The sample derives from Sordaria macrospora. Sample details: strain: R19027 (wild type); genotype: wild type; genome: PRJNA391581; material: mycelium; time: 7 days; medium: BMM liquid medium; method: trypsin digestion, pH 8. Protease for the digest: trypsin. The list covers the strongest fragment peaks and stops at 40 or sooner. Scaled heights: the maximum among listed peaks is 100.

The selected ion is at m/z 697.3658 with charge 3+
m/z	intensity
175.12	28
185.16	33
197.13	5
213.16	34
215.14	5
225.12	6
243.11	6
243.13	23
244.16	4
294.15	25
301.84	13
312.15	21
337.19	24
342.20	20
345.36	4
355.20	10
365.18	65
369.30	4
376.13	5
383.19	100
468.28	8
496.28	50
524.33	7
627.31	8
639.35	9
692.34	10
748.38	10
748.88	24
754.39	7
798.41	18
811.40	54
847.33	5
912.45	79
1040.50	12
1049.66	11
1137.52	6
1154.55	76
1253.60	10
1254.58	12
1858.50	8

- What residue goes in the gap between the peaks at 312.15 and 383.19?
  A residue mass of 71.04, that of alanine (A), matches the observed gap of 71.04.

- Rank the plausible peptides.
  [Gln->pyro-Glu]-QLSALVLEVNQTGDDIVHR, firm

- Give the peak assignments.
  383.19: b4; 912.45: y8; 1154.55: y10; 365.18: b4-H2O; 811.40: y7; 496.28: b5; 213.16: int. LV; 185.16: int. LV-CO; 175.12: y1; 294.15: b3-H2O; 243.13: int. LE; 312.15: b3; 342.20: int. VLE; 1040.50: y9; 748.38: y13^2; 1253.60: y11; 355.20: a4; 639.35: y5; 627.31: y11^2; 468.28: a5; 754.39: y6; 524.33: y4; 1137.52: y10-NH3; 243.11: int. NQ; 225.12: b2; 215.14: int. LE-CO; 197.13: a2

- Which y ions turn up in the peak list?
  y1, y4, y5, y6, y7, y8, y9, y10, y11 and y13.